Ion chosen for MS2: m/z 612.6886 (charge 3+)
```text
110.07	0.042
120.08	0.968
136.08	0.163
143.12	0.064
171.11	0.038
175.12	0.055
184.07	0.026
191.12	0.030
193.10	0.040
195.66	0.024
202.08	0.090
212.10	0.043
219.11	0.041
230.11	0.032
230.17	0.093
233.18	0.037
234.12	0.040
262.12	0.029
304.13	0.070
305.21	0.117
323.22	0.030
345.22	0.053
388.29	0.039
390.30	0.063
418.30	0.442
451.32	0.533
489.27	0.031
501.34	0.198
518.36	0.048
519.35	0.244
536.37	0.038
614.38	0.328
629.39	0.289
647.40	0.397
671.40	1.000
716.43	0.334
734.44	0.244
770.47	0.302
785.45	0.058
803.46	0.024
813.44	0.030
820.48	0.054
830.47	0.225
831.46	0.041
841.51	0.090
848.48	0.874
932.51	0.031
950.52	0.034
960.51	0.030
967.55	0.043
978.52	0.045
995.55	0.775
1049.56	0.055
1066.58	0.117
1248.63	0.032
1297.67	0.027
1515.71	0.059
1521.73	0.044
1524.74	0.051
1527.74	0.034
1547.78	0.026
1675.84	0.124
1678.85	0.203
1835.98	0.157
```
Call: (+304.21)-ITQSNFAVGYK(+304.21) (0.99)
Modified residues: a TMTpro tag on the N-terminus and a TMTpro tag on K11
Intensity explained: 84%
Cleavages seen: 10 of 10
Organism: Python bivittatus
Precursor neutral mass: 1835.044 Da
Order not fixed by the main ion series: none
Interpreted peaks: imm(F) (120.08), imm(Y) (136.08), int. AV-CO (143.12), int. AV (171.11), int. SN-H2O (184.07), int. FA-CO (191.12), int. SN (202.08), int. TQ-H2O (212.10), int. FA (219.11), int. TQ (230.11), int. NF-CO (234.12), int. NF (262.12), cleaved tag (305.21), a1 (390.30), b1 (418.30), y1 (451.32), b2-H2O (501.34), b2 (519.35), y2 (614.38), b3-H2O (629.39), b3 (647.40), y3 (671.40), b4-H2O (716.43), b4 (734.44), y4 (770.47), a5 (820.48), b5-H2O (830.47), b5-NH3 (831.46), y5 (841.51), b5 (848.48), a6 (967.55), b6-NH3 (978.52), b6 (995.55), b7-NH3 (1049.56), b7 (1066.58)

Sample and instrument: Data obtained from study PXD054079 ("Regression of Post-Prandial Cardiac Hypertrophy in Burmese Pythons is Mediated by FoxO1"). Sample organism: Python bivittatus. Recorded for this sample: material: heart ventricle tissue; mixed: pooled feeding timepoints (TMT multiplex). Proteins were subjected to digestion with trypsin. MS instrument: Q Exactive HF-X. Peaks come from MaxQuant's processed lists, in which most multiply charged fragments are given as 1+.